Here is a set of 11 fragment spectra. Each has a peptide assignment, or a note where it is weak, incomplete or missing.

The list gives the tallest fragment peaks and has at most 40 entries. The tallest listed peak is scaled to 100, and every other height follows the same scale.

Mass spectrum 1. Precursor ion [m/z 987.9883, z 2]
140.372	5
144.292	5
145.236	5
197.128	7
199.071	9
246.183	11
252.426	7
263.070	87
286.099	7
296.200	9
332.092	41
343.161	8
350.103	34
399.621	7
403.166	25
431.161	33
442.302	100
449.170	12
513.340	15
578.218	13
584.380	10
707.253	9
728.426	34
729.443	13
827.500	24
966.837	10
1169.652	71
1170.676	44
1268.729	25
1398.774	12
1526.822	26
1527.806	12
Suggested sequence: M[Oxidation]DSVEEVN[Deamidated]NIVGSAAPVVK, low / M[Oxidation]DSVEEVNN[Deamidated]IVGSAAPVVK, low
Matched peaks (top candidate):
197.13,int PV
199.07,b2-CH4SO
246.18,y2
263.07,b2
296.20,int PVV
332.09,b3-H2O
343.16,int N[Deamidated]NI
350.10,b3
431.16,b4-H2O
442.30,y4
449.17,b4
513.34,y5
578.22,b5
584.38,y6
707.25,b6
728.43,y8
827.50,y9
1169.65,y12
1268.73,y13
1526.82,y15

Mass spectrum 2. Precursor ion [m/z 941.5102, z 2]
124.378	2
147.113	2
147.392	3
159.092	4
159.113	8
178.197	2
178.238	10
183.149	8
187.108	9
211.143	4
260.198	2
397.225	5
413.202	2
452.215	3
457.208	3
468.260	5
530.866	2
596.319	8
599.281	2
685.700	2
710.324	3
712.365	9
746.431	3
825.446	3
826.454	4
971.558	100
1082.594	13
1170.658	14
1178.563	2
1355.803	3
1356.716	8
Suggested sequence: SVEPIWAQPPEQFLLK, high
Modified residues: none
Monoisotopic mass: 1881.0036 Da
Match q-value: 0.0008
Peptide ends: one end was not made by the enzyme
Matched peaks:
147.11,y1
159.09,imm. W
159.11,a2
183.15,int PI-CO
187.11,b2
211.14,int PI
260.20,y2
397.23,int PIW
413.20,b4
452.22,int QPPE
468.26,int PIWA
596.32,int PIWAQ
599.28,int PPEQF
712.37,b6
971.56,y8
1082.59,y9-NH3
1170.66,y10
1356.72,y11

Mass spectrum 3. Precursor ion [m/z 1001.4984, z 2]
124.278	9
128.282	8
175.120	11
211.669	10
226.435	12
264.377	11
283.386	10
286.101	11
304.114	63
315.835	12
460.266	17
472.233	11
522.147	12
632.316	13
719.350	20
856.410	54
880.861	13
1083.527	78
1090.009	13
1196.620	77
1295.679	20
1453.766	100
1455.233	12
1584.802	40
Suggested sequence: TSDLMGTVINIHSGDWVR selected as M+1, very high
Modified residues: none
Monoisotopic mass: 1999.9786 Da
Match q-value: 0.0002
Matched peaks:
175.12,y1
286.10,b3-H2O
304.11,b3
460.27,y3
632.32,y5
719.35,y6
856.41,y7
1083.53,y9
1196.62,y10
1295.68,y11
1453.77,y13
1584.80,y14

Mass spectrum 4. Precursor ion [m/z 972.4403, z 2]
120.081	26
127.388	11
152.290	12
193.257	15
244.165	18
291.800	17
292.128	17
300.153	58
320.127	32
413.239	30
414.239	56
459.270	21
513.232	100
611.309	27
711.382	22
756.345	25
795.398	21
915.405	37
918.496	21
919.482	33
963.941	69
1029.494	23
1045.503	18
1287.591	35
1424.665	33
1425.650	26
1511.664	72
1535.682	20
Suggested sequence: N[Deamidated]GFISHEEFSGPKHDEL, moderate
Matched peaks:
120.08,imm. F
292.13,a3
320.13,b3
513.23,y4
756.35,y13²⁺
795.40,y7
963.94,parent-NH3²⁺
1029.49,y9
1287.59,y11
1424.67,y12
1511.66,y13

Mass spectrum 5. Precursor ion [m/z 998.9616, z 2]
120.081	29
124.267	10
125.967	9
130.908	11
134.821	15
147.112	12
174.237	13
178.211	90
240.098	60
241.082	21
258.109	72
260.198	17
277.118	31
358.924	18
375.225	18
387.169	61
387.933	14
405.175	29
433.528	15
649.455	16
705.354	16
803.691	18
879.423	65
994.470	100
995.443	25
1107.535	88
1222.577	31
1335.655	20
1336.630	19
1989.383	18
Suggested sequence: EQFEQLDLN[Deamidated]SSGC[Carbamidomethyl]IDLK, very high
Modified residues: deamidation on N9 and carbamidomethylation on C13
Monoisotopic mass: 1995.9095 Da
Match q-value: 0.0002
Matched peaks:
120.08,imm. F
147.11,y1
240.10,b2-H2O
241.08,b2-NH3
258.11,b2
260.20,y2
277.12,int FE
375.23,y3
387.17,b3-H2O
405.18,b3
705.35,y6
879.42,y8
994.47,y9
1107.54,y10
1222.58,y11
1335.66,y12

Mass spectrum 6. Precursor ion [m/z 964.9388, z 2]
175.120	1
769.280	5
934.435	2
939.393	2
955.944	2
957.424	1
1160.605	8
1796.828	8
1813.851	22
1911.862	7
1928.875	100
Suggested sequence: DQGSMLDLIGGGSQQSASR plus a sodium ion in place of a proton (+21.982 Da), site not determined, low
Matched peaks:
175.12,y1
769.28,b7
934.44,y10
955.94,parent-H2O²⁺
1160.61,y12
1796.83,y18-NH3
1813.85,y18
1928.88,parent

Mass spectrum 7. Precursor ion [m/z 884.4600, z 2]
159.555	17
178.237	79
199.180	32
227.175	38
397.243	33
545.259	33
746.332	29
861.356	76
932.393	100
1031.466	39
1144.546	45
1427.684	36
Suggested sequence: ILNPSVLVAN[Deamidated]SNPDDAK, high
Modified residues: deamidation on N10
Monoisotopic mass: 1766.9050 Da
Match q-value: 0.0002
Matched peaks:
199.18,a2
227.18,b2
397.24,int PSVL
545.26,y5
746.33,y7
861.36,y8
932.39,y9
1031.47,y10
1144.55,y11
1427.68,y14

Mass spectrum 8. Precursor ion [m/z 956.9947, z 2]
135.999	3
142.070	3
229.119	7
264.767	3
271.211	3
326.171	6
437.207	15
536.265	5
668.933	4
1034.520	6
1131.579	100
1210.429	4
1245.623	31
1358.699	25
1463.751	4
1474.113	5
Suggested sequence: EPVEVLNPPLSQSSYPR selected as M+1, high
Modified residues: none
Monoisotopic mass: 1910.9738 Da
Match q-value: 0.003
Matched peaks:
229.12,int VE
326.17,b3
437.21,b4-H2O
536.27,b5-H2O
1034.52,y9
1131.58,y10
1245.62,y11
1358.70,y12

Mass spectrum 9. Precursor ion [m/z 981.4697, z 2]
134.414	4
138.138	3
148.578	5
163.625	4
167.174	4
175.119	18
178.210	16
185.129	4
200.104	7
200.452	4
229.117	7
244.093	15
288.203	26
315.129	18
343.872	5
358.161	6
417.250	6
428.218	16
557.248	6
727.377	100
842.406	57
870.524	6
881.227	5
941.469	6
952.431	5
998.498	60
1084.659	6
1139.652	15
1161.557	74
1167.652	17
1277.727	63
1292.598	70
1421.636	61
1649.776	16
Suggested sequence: IAQDLEMYGVN[Deamidated]YFEIR, very high
Modified residues: deamidation on N11
Monoisotopic mass: 1960.9241 Da
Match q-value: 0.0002
Matched peaks:
175.12,y1
185.13,b2
200.10,int AQ
229.12,int DL
244.09,int QD
288.20,y2
315.13,int AQD
358.16,int DLE
417.25,y3
428.22,b4
727.38,y5
842.41,y6
941.47,y7
998.50,y8
1161.56,y9
1292.60,y10
1421.64,y11

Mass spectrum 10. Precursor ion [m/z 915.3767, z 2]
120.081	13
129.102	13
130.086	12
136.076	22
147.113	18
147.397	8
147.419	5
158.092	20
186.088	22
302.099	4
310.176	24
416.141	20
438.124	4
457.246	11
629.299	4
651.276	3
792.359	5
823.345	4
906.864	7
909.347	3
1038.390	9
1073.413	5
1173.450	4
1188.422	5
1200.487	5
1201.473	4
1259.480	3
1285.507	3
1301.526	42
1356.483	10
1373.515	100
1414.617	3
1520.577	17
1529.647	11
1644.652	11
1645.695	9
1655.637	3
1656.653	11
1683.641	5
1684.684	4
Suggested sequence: NADDITQEEYGDFYK plus a sodium ion in place of a proton (+21.982 Da), site not determined, high
Matched peaks:
120.08,imm. F
129.10,y1-H2O
130.09,y1-NH3
136.08,imm. Y
147.11,y1
158.09,a2
186.09,b2
302.10,int ADD
310.18,y2
416.14,b4
457.25,y3
629.30,y5
651.28,y10²⁺
792.36,y6
906.86,parent-NH3²⁺
909.35,b8
1038.39,b9
1200.49,y9
1201.47,b10
1301.53,y10
1356.48,b12-NH3
1373.52,b12
1414.62,y11
1520.58,b13
1529.65,y12
1644.65,y13
1683.64,b14

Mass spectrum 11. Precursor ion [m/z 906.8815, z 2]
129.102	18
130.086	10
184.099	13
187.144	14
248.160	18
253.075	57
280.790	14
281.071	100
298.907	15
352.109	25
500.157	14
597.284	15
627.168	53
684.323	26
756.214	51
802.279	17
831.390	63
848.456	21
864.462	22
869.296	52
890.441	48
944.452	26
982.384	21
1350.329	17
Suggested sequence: C[Pyro-carbamidomethyl]HAC[Carbamidomethyl]DELIFSGEYTK, moderate
Matched peaks:
129.10,y1-H2O
130.09,y1-NH3
248.16,y2
253.08,a2
281.07,b2
352.11,b3
597.28,y5
627.17,b5
684.32,y6
756.21,b6
831.39,y7
869.30,b7
982.38,b8

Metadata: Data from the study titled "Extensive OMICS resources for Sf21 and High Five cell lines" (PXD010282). The study covers Spodoptera frugiperda and Trichoplusia ni. The proteins had been digested by trypsin. Fragment m/z values are singly charged equivalents where a charge could be assigned, and as recorded otherwise.